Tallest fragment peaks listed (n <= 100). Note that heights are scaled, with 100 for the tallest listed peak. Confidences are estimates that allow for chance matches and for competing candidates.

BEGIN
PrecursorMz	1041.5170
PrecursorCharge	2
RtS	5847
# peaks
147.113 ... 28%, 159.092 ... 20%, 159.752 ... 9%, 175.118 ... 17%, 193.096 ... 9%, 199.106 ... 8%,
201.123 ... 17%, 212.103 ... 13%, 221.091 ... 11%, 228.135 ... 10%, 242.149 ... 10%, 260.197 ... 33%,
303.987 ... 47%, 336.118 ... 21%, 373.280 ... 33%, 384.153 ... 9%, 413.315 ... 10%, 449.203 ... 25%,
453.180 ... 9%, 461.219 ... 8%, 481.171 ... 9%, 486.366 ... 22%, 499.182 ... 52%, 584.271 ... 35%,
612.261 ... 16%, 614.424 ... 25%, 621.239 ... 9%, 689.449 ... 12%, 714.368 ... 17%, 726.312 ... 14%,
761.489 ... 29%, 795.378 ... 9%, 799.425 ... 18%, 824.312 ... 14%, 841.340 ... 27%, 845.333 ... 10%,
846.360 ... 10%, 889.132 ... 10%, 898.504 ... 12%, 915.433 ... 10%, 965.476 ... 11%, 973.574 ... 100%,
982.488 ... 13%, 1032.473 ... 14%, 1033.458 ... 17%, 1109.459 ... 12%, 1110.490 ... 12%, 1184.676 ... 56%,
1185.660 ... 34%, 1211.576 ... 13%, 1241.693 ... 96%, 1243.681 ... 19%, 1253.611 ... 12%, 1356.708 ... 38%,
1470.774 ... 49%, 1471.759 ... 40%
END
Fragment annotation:
973.574  y8
1241.693  y11
1184.676  y10
499.182  b4
1470.774  y13
1356.708  y12
584.271  a5
373.280  y3
260.197  y2
761.489  y6
147.113  y1
841.340  b7
614.424  y5
449.203  int. GYDL
486.366  y4
336.118  int. GYD
612.261  b5
824.312  b7-NH3
726.312  b6
212.103  int. PN
1109.459  b10
221.091  b2
228.135  int. LN
242.149  int. QL
481.171  b4-H2O
193.096  a2
384.153  b3
Ranked matches:
1. YGYDLNDGPNPDFQLLLK	almost certain, 99%
Bonds covered: 14 of 17
Source protein: Pyridoxal phosphate homeostasis protein (plpbp, B1H1M3)
Species: Danio rerio
Order taken from the database: Y1-G2, P9-N10, P11-D12

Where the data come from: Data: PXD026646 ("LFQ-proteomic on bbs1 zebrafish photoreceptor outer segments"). Taxon: Danio rerio. The sample: material: photoreceptor outer segments (retina); genotype: bbs1 knockout; time: adult, 5 months; extract: sucrose gradient enriched outer segments. Protease used: trypsin. Mass spectrometer: Q Exactive HF. Fragmentation method: HCD.